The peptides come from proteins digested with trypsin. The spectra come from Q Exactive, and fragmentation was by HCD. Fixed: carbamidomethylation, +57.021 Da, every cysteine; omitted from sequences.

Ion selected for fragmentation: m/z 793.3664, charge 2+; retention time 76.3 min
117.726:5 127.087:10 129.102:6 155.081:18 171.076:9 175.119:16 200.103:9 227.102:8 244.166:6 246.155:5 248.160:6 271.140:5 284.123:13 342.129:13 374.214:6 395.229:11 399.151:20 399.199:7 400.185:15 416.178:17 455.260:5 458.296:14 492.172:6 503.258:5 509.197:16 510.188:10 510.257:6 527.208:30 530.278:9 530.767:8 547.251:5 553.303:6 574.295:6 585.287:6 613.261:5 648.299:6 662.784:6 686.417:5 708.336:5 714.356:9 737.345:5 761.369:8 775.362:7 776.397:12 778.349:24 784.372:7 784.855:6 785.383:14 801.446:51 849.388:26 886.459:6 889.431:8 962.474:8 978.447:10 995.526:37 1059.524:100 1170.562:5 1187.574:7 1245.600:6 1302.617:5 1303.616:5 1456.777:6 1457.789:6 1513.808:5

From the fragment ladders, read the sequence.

The precursor has m/z 793.3664 and charge 2+, which gives a neutral mass of 1584.718 Da.

From a start of water plus a proton (19.018), the y ions read from the C-terminal end:
y1 175.119: +156.101 = R
y2 246.155: +71.036 = A
y3 374.214: +128.059 = Q
y4 503.258: +129.044 = E
y5 574.295: +71.037 = A
y7 778.349: +204.054 = a gap that could be G + M(+15.99)
y8 849.388: +71.039 = A
y9 962.474: +113.086 = L/I
y10 1059.524: +97.050 = P
y11 1187.574: +128.050 = Q
y12 1302.617: +115.043 = D
Remaining mass between the last y ion and MH+: 283.11 = a gap that this step does not resolve

The b-ion series, read from the N-terminus, with a start of 1.007 (one proton):
b2 155.081: +154.074 = a gap that could be G + P
b3 284.123: +129.042 = E
b4 399.151: +115.028 = D
b5 527.208: +128.057 = Q
b7 737.345: +210.137 = a gap that could be L/I + P

Partial sequence: {154.074}EDQPLA{204.054}AEQAR. Read L as L or I.

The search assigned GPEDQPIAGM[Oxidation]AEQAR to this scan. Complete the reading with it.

GP weighs 154.074, for the gap of 154.074.
GM[Oxidation] weighs 204.057, for the gap of 204.054.
Total: 1584.720 Da calculated, 1584.718 Da from the precursor.

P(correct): 99%
Explained peaks:
mz,ion
127.087,a2
155.081,b2
175.119,y1
200.103,int. QA
227.102,int. PE
246.155,y2
284.123,b3
342.129,int. PED
374.214,y3
399.151,b4
400.185,int. AEQA
503.258,y4
509.197,b5-H2O
510.188,b5-NH3
527.208,b5
574.295,y5
585.287,y11-H2O^2
714.356,y7-CH4SO
737.345,b7
761.369,parent-CH4SO^2
778.349,y7
784.855,parent-NH3^2
849.388,y8
962.474,y9
995.526,y10-CH4SO
1059.524,y10
1170.562,y11-NH3
1187.574,y11
1302.617,y12
1303.616,y12 isotope